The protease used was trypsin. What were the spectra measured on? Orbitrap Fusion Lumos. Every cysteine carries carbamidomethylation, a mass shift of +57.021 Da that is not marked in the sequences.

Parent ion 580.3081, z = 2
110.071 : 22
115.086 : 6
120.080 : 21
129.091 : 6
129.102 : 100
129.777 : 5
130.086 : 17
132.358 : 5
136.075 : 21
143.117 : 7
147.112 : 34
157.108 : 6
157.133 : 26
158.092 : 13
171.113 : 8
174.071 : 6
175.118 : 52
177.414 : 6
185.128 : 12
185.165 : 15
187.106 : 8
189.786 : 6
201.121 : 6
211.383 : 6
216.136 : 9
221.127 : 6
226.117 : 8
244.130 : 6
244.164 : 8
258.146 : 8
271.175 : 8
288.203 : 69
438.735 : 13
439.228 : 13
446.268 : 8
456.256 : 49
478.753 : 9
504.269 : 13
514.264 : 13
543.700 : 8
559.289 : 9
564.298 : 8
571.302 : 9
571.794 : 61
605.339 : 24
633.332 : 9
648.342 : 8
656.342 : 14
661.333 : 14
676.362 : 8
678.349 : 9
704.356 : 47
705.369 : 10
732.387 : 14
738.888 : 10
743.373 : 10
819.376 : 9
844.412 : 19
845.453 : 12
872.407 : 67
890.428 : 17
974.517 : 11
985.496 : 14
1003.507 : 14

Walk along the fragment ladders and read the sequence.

With a charge of 2+, the precursor at m/z 580.3081 amounts to 1158.602 Da as a neutral molecule.

From the C-terminus, the y series, with water plus one proton (19.018) as its origin:
y1 175.118: +156.100 = R
y2 288.203: +113.085 = L/I
y4 504.269: +216.066 = a gap (could be D + T, or E + S, in either order)
y6 704.356: +200.087 = a gap (could be A + E, in either order)
y7 819.376: +115.020 = D
y8 890.428: +71.052 = A
y9 1003.507: +113.079 = L/I
From the last y ion to the intact peptide (MH+): 156.10 = R

b ions read from the N-terminal end; the starting point is a proton (1.007):
b? 456.256: +455.249 = a gap (residues unknown)
b? 656.342: +200.086 = a gap (could be A + E, in either order)
b? 743.373: +87.031 = S
b? 872.407: +129.034 = E
b? 985.496: +113.089 = L/I
The whole peptide (MH+ - H2O) lies 156.10 above the last b ion, matching R

Combined: RLAD[gap 200.086]SELR. These steps give only the mass of each gap. L is written for L/I.

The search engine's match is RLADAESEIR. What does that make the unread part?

- AE: calculated 200.080, observed 200.086
Whole peptide: calculated 1158.599 Da, measured 1158.602.

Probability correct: 99%
Marked peaks: {"157.108": "y1-18", "157.133": "internal LA-28", "158.092": "y1-17", "175.118": "y1", "185.128": "internal LA", "271.175": "y2-17", "288.203": "y2", "439.228": "b4-17", "456.256": "b4", "504.269": "y4", "571.302": "p-18^2", "571.794": "p-17^2", "633.332": "y5", "656.342": "b6", "704.356": "y6", "743.373": "b7", "819.376": "y7", "844.412": "a8", "872.407": "b8", "890.428": "y8", "985.496": "b9", "1003.507": "y9"}